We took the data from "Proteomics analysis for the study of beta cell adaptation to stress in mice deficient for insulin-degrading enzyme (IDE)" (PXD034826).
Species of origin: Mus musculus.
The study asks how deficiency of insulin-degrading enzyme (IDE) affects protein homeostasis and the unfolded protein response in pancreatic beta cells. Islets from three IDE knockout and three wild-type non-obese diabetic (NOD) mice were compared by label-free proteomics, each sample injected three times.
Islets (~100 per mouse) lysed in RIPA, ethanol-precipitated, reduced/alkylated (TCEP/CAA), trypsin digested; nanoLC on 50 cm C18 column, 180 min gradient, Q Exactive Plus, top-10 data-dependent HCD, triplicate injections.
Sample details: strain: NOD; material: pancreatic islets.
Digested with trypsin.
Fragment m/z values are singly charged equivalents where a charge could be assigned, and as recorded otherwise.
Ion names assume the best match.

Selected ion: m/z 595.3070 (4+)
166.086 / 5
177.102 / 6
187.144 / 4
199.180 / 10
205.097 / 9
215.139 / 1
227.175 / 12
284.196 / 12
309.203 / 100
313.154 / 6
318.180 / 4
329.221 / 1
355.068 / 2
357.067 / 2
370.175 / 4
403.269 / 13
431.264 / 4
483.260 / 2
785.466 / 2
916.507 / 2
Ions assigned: a2 = 187.144, y7 = 785.466, y8 = 916.507, b2 = 215.139
Candidates, best first:
1) TLDDTKPDGTYAAIMGFILAHK	60%
Observed mass: 2377.199 Da